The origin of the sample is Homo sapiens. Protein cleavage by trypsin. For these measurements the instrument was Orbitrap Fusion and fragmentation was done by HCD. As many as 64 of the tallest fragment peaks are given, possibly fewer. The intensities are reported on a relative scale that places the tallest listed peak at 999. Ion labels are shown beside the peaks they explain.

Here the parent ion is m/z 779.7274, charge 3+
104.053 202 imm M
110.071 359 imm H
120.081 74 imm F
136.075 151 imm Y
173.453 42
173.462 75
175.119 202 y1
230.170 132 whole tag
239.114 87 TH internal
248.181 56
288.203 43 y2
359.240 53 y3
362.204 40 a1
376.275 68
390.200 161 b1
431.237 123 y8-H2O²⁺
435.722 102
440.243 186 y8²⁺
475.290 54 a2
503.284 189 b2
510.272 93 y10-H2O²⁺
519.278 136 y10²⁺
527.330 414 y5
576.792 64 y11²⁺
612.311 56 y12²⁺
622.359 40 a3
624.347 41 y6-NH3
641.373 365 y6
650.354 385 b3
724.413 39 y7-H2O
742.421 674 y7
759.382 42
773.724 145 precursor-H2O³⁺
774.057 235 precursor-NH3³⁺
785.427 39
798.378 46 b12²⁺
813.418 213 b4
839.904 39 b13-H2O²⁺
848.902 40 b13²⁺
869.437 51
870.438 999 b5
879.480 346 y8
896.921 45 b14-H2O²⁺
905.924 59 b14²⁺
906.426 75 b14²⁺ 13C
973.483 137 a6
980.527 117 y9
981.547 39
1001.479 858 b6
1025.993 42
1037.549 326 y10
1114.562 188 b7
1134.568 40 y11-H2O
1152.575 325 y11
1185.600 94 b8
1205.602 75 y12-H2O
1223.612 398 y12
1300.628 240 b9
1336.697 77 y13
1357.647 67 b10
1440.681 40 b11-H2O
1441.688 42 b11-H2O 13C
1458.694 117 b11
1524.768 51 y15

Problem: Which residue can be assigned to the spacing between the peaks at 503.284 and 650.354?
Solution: It works out to 147.070, which fits phenylalanine (F) (residue mass 147.068).

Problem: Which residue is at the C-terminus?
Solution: Arginine, written R.

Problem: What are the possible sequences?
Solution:
1) [+229.1629]-C[+57.0215]IFYGMIADGTHTNPAALR - very high

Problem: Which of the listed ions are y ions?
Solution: y1, y2, y3, y5, y6, y7, y8, y9, y10, y11, y12, y13 and y15.